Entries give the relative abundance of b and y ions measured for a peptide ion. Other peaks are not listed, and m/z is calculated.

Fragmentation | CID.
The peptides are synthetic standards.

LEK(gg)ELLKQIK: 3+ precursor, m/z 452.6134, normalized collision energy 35
147.113|10 "y1"
243.134|90 "b2"
315.221|20 "y5^2+"
371.763|160 "y6^2+"
388.255|20 "y3"
436.284|30 "y7^2+"
484.792|10 "b7^2+"
485.272|20 "b3"
516.350|50 "y4"
548.822|40 "b8^2+"
557.353|1000 "y8^2+"
605.364|40 "b9^2+"
614.314|80 "b4"
621.874|770 "y9^2+"
629.434|30 "y5"
727.398|20 "b5"

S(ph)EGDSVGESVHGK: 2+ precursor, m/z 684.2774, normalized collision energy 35
204.134|70 "y2"
297.048|20 "b2"
341.193|190 "y3"
354.070|10 "b3"
440.262|210 "y4"
450.233|60 "y9^2+"
469.097|70 "b4"
507.746|90 "y10^2+"
527.294|440 "y5"
536.257|540 "y11^2+"
556.129|40 "b5"
600.778|290 "y12^2+"
611.225|20 "b12^2+"
655.197|10 "b6"
656.336|150 "y6"
713.358|1000 "y7"
812.426|260 "y8"
841.261|30 "b8"
899.458|380 "y9"
928.293|10 "b9"
1014.485|120 "y10"
1071.506|40 "y11"
1164.421|130 "b11"
1221.442|20 "b12"

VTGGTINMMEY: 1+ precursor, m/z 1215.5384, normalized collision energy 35
442.164|53 "y3"
529.298|93 "b6"
573.205|53 "y4"
643.341|173 "b7"
687.248|280 "y5"
774.381|453 "b8"
800.332|67 "y6"
901.379|40 "y7"
905.422|507 "b9"
958.401|67 "y8"
1015.422|360 "y9"
1034.464|1000 "b10"
1116.470|53 "y10"

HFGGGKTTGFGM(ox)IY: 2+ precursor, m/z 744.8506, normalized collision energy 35
285.135|551 "b2"
295.165|61 "y2"
342.156|20 "b3"
399.178|41 "b4"
442.201|41 "y3"
456.199|20 "b5"
499.222|41 "y4"
524.254|20 "b11^2+"
545.766|41 "y10^2+"
574.276|41 "y11^2+"
584.294|122 "b6"
597.772|326 "b12^2+"
602.787|41 "y12^2+"
646.291|347 "y5"
654.314|979 "b13^2+"
676.321|184 "y13^2+"
685.342|82 "b7"
703.312|102 "y6"
786.389|102 "b8"
804.360|82 "y7"
843.411|82 "b9"
905.407|82 "y8"
990.479|224 "b10"
1033.502|41 "y9"
1047.501|82 "b11"
1090.524|61 "y10"
1147.545|122 "y11"
1194.536|61 "b12"
1204.567|1000 "y12"
1351.635|184 "y13"

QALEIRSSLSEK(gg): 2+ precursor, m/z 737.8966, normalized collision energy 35
261.156|800 "y1"
313.187|110 "b3"
390.198|260 "y2"
442.230|190 "b4"
443.243|30 "b8^2+"
460.743|60 "y7^2+"
477.230|1000 "y3"
499.785|50 "b9^2+"
517.285|60 "y8^2+"
555.314|90 "b5"
581.807|120 "y9^2+"
590.314|190 "y4"
607.822|20 "b11^2+"
638.349|270 "y10^2+"
673.867|140 "y11^2+"
677.346|150 "y5"
711.415|480 "b6"
764.378|290 "y6"
798.447|110 "b7"
885.479|220 "b8"
920.480|560 "y7"
998.563|870 "b9"
1033.564|430 "y8"
1085.595|390 "b10"
1162.606|260 "y9"
1214.638|720 "b11"
1275.690|160 "y10"
1346.727|10 "y11"

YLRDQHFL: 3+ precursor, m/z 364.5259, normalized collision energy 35
132.102|30 "y1"
217.132|10 "b3^2+"
272.648|10 "y4^2+"
274.645|60 "b4^2+"
277.155|50 "b2"
279.170|80 "y2"
330.161|10 "y5^2+"
407.204|150 "b6^2+"
408.212|690 "y6^2+"
416.229|30 "y3"
464.754|1000 "y7^2+"
480.738|150 "b7^2+"
544.288|20 "y4"
548.283|30 "b4"

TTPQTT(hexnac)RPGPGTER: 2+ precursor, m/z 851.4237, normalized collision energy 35
559.283|60 "y5"
616.305|10 "y6"
713.358|200 "y7"
750.376|1000 "y12^2+"
833.389|160 "b6"
989.490|60 "b7"
1143.564|60 "b9"
1297.638|20 "b11"
1398.686|20 "b12"
1499.745|70 "y12"
1527.729|310 "b13"

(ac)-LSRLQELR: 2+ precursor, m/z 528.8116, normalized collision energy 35
175.119|100 "y1"
243.134|20 "b2"
288.203|790 "y2"
399.235|70 "b3"
407.748|10 "y6^2+"
417.246|40 "y3"
451.264|10 "y7^2+"
512.319|40 "b4"
545.304|70 "y4"
640.378|100 "b5"
658.388|130 "y5"
769.420|1000 "b6"
882.504|150 "b7"
901.521|10 "y7"

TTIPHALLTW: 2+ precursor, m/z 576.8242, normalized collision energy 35
203.103|90 "b2"
205.097|460 "y1"
306.145|730 "y2"
316.187|30 "b3"
370.708|10 "y6^2+"
419.229|160 "y3"
474.779|110 "b9^2+"
475.777|310 "y8^2+"
526.300|20 "y9^2+"
532.313|120 "y4"
550.298|80 "b5"
603.350|40 "y5"
621.336|110 "b6"
734.420|300 "b7"
740.409|30 "y6"
837.462|870 "y7"
847.504|900 "b8"
948.551|1000 "b9"
950.546|340 "y8"

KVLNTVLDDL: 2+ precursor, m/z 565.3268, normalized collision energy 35
228.171|40 "b2"
247.129|210 "y2"
328.211|30 "b6^2+"
341.255|140 "b3"
362.156|230 "y3"
384.753|40 "b7^2+"
442.266|90 "b8^2+"
455.298|100 "b4"
475.240|440 "y4"
499.779|400 "b9^2+"
556.345|1000 "b5"
574.308|70 "y5"
655.414|630 "b6"
675.356|150 "y6"
768.498|680 "b7"
789.399|150 "y7"
883.525|460 "b8"
902.483|60 "y8"
998.552|360 "b9"
1001.551|20 "y9"

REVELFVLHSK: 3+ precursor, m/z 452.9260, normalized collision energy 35
147.113|10 "y1"
234.145|120 "y2"
242.648|60 "y4^2+"
257.635|20 "b4^2+"
286.151|10 "b2"
292.182|200 "y5^2+"
314.177|20 "b5^2+"
365.716|330 "y6^2+"
371.204|220 "y3"
385.219|70 "b3"
387.711|130 "b6^2+"
422.258|280 "y7^2+"
437.245|100 "b7^2+"
484.288|790 "y4"
486.779|20 "y8^2+"
493.787|10 "b8^2+"
514.262|620 "b4"
562.317|150 "b9^2+"
583.356|820 "y5"
600.835|10 "y10^2+"
605.833|60 "b10^2+"
627.346|1000 "b5"
730.425|330 "y6"
774.414|470 "b6"
843.509|30 "y7"
873.483|100 "b7"
986.567|40 "b8"

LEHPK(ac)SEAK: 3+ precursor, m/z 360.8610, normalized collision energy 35
109.579|30 "y2^2+"
147.113|20 "y1"
190.600|30 "b3^2+"
218.150|150 "y2"
243.134|20 "b2"
324.179|20 "b5^2+"
347.193|20 "y3"
351.195|1000 "y6^2+"
380.193|260 "b3"
419.725|100 "y7^2+"
432.217|110 "b7^2+"
434.225|40 "y4"
467.735|20 "b8^2+"
477.246|10 "b4"
484.246|310 "y8^2+"
647.351|10 "b5"
701.383|50 "y6"